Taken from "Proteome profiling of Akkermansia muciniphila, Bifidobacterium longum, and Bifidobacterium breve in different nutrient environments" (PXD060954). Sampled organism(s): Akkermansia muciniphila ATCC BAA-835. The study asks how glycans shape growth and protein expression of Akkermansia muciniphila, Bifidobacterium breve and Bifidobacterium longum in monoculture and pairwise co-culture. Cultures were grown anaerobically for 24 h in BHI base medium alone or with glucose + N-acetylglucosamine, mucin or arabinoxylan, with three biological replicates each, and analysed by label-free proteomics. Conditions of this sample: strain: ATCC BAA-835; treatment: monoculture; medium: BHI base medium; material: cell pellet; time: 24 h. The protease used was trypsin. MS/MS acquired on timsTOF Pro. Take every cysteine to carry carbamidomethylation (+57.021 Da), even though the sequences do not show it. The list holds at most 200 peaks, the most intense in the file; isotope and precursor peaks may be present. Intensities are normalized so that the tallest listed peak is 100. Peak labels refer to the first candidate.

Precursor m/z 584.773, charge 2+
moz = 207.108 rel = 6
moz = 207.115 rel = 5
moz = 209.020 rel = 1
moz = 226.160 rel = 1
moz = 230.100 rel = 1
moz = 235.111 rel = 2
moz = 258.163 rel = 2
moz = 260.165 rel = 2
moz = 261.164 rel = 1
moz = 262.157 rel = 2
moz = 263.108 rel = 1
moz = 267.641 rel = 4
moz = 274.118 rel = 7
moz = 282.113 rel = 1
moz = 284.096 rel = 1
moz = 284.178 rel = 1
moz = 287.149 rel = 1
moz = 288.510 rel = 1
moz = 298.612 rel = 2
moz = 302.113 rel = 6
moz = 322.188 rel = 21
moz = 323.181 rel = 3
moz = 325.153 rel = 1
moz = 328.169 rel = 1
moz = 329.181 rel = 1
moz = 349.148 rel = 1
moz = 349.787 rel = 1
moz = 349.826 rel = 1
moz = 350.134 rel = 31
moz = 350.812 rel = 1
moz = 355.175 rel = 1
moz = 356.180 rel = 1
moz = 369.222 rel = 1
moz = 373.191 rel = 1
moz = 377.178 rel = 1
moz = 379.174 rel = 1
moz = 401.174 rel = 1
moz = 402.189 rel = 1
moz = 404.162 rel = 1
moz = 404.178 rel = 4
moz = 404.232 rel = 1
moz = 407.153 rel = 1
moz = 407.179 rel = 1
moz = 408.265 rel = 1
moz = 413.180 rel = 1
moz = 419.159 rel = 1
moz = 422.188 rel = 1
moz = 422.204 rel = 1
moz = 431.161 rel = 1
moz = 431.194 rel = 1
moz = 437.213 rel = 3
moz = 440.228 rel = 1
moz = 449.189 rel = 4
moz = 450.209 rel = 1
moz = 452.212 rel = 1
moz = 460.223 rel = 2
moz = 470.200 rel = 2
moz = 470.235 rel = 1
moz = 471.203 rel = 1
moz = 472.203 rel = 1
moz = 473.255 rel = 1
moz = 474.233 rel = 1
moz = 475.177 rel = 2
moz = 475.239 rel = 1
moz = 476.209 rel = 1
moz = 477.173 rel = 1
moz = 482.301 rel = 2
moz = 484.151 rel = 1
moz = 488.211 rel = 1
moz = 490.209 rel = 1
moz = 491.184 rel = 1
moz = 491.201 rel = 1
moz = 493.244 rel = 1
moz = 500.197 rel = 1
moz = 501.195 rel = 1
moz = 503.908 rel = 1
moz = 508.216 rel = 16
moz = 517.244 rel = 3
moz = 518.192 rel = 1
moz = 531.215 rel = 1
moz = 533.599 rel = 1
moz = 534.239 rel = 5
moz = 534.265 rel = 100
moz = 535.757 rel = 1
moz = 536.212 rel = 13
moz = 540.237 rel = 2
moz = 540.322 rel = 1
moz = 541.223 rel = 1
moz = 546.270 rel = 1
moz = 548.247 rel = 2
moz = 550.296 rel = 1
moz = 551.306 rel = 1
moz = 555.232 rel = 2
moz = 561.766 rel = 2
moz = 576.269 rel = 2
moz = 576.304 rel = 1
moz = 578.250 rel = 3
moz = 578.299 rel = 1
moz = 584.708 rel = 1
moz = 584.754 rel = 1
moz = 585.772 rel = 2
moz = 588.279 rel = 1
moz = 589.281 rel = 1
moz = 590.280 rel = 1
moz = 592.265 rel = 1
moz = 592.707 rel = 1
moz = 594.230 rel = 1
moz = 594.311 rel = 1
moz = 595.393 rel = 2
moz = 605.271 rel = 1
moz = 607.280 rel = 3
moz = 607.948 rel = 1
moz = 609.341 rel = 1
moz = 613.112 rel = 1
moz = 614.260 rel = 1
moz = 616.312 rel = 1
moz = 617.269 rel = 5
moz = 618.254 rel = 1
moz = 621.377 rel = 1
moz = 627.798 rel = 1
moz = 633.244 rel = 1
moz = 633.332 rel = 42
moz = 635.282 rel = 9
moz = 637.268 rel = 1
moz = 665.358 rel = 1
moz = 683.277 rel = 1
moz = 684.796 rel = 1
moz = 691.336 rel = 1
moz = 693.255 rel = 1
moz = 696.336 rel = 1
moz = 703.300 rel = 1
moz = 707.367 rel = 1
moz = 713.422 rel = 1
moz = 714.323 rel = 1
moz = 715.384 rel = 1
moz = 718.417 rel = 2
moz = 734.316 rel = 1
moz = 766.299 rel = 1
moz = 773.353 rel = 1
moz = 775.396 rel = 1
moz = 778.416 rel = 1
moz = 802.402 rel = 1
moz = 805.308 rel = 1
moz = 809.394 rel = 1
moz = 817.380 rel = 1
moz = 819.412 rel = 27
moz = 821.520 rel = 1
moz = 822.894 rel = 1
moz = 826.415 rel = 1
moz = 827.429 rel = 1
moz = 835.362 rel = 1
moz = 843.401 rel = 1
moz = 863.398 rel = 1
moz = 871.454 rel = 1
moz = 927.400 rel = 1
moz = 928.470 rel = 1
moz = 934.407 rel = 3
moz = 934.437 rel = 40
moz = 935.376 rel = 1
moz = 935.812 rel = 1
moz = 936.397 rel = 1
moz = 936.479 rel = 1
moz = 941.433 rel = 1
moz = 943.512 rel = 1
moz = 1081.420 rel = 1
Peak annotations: 322.188 y2 +FR; 437.213 y3 +D; 534.265 y4 +P; 633.332 y5 +V; 819.412 y6 +W; 934.437 y7 +D; 350.134 b3 +SFD; 536.212 b4 +W; 635.282 b5 +V; 517.244 y4-NH3; 616.312 y5-NH3; 617.269 b5-H2O; 714.323 b6-H2O; 207.115 a2; 508.216 a4; 274.118 internal DW-CO; 302.113 internal DW; 548.247 internal FDWV
Rank 1: SFDWVPDFR
Conf.: confident, 99%
Alternatives: none
Modified residues: none; Elemental formula: C56H73N13O15; Intensity explained: 66%; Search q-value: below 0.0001; Observed mass: 1167.531 Da